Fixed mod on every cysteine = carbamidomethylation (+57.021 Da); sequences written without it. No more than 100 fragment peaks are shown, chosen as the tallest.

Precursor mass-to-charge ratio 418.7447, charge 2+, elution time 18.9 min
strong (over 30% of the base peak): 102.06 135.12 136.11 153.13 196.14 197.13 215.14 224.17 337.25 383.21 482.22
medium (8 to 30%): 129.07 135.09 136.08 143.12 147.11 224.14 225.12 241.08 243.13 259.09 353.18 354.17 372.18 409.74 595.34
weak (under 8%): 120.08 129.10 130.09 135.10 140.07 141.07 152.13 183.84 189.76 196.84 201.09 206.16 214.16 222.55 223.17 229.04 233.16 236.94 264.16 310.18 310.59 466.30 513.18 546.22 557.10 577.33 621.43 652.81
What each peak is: y1 153.13; y2 224.17; y3 337.25; y4 466.30; y5 595.34; y1-H2O 135.12; y1-NH3 136.11; y2-H2O 206.16; y5-H2O 577.33; b2-H2O 224.14; b2-NH3 225.12; b3-H2O 353.18; b3-NH3 354.17; b4-H2O 482.22; a2 214.16; prec-H2O(2+) 409.74; int LEE 372.18; imm E 102.06
Best candidate: QLEELAK[Label:13C(6)]
How sure: 99%
Other candidates: nothing close
Modified residues: a heavy SILAC label on K7
Formula: C30[13C]6H63N9O13
Monoisotopic mass: 835.4747 Da
Error: +0.2 ppm
Bonds covered: 5 of 6
From protein: Glutathione synthetase (Gss, P51855)
Residues the ladder does not order: Q1-L2

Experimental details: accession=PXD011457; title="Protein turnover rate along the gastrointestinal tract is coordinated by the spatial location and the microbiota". The biological material was derived from Mus musculus. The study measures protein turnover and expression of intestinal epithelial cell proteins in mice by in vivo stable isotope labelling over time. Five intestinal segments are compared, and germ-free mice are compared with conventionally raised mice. The sample: treatment: germ-free. Protease for the digest: trypsin. Tandem mass spectra were obtained by HCD.